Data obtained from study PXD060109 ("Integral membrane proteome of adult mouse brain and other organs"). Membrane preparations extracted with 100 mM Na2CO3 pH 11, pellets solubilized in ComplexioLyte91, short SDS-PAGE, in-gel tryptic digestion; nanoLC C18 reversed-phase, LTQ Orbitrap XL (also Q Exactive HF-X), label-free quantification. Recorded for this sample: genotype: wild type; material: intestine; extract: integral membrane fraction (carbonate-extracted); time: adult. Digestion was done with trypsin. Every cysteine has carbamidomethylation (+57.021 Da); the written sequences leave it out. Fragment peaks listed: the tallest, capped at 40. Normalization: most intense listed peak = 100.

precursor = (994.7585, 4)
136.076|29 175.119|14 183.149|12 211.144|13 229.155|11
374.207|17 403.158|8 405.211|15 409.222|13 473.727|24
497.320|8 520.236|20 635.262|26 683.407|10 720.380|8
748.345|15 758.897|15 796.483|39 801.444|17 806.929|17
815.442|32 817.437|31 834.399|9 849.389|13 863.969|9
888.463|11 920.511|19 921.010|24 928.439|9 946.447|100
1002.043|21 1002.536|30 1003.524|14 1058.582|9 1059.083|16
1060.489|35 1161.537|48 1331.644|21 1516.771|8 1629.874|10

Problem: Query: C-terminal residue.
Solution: Arginine, i.e. R.

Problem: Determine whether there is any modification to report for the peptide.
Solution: Modifications to report: none.

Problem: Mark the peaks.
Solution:
m/z 946.45: y8
m/z 1161.54: y10
m/z 796.48: b6
m/z 1060.49: y9
m/z 815.44: b13^2
m/z 1002.54: b16^2 iso1
m/z 136.08: imm Y
m/z 635.26: y5
m/z 473.73: y8^2
m/z 921.01: b15^2 iso1
m/z 1331.64: y12
m/z 1002.04: b16^2
m/z 520.24: y4
m/z 920.51: b15^2
m/z 374.21: internal PIY
m/z 806.93: b13-17^2
m/z 1059.08: b17^2 iso1
m/z 748.35: y6
m/z 758.90: b12^2
m/z 405.21: y3
m/z 175.12: y1
m/z 849.39: y7
m/z 211.14: internal IP
m/z 183.15: internal IP-28
m/z 1629.87: b13
m/z 1058.58: b17^2
m/z 863.97: b14^2
m/z 928.44: y8-18
m/z 497.32: b4

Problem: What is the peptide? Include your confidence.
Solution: RLLNWIKEEYGNIPIYITENGQGLTNPTLDDTER (very high)